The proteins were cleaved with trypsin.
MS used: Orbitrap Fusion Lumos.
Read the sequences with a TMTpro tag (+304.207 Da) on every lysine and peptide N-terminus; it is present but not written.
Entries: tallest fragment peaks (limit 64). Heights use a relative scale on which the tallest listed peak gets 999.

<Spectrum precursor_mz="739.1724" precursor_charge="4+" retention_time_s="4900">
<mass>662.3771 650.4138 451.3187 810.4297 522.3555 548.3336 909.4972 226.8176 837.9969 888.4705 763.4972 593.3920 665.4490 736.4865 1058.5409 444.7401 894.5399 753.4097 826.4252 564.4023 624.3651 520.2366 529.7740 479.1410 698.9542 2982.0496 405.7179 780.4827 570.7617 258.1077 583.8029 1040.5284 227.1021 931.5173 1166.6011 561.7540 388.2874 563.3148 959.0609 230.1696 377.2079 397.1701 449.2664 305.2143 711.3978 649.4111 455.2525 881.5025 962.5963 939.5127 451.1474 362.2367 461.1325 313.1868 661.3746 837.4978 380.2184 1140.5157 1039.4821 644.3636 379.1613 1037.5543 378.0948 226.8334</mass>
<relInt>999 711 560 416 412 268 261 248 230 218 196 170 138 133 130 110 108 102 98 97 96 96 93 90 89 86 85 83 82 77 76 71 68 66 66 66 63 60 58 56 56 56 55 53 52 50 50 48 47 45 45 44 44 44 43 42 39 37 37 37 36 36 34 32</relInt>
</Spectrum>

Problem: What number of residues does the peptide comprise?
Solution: A total of 18 residues.

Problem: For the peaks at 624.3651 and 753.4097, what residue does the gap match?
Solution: For a gap of 129.0446, the match is glutamate (E), with residue mass 129.0426.

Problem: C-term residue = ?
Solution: The residue is lysine (K).

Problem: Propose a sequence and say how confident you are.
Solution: FTAEGVQEIDYKDIATLK
Match confidence: confident, 99%

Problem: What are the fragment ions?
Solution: y1 +K 451.3187, y2 +L 564.4023, y3 +T 665.4490, y4 +A 736.4865, y7(2+) +KDI 698.9542, y8(2+) +Y 780.4827, y9(2+) +D 837.9969, y10(2+) +I 894.5399, y11(2+) +E 959.0609, b3 +FTA 624.3651, b4 +E 753.4097, b5 +G 810.4297, b6 +V 909.4972, b7 +Q 1037.5543, b8 +E 1166.6011, a6 881.5025, AEG internal 258.1077, DYK internal 711.3978, DYKD internal 826.4252, cleaved tag 305.2143

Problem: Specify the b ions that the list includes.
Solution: b3, b4, b5, b6, b7 and b8.

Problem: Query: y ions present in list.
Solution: y1, y2, y3, y4, y7, y8, y9, y10 and y11.

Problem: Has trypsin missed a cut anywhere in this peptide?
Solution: Number missed: 1, directly after K12.

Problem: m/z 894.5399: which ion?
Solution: The signal at m/z 894.5399 is annotated y10(2+): the last 10 residues (IDYKDIATLK), charge 2+.